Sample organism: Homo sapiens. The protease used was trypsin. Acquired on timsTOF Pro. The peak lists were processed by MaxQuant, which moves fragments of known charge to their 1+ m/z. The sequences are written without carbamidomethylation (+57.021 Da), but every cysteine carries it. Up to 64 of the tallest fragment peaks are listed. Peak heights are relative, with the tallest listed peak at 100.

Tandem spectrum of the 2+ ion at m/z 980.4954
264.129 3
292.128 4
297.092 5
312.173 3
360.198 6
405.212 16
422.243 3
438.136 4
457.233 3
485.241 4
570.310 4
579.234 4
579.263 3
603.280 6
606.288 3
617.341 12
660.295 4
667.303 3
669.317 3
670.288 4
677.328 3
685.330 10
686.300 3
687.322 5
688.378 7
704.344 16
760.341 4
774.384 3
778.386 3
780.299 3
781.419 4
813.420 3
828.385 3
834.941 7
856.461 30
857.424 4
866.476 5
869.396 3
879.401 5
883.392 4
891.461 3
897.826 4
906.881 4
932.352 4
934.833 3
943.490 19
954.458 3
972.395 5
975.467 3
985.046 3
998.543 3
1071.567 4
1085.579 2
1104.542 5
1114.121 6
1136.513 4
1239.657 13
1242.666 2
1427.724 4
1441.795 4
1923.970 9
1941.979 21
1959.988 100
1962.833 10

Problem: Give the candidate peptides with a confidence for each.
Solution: QYLQSTPAQSPAAGTVQGR
Assignment confidence: 99%
Other possibilities: none close

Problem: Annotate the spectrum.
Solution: parent at 1959.988, y9 at 856.461, y10 at 943.490, b3 at 405.212, y13 at 1239.657, y6 at 617.341, y7 at 688.378, y17 2+ at 834.941, b5-NH3 at 603.280, y3 at 360.198, b10 at 1104.542, y11 at 1071.567, b2 at 292.128, y15 at 1427.724, y16 2+ at 778.386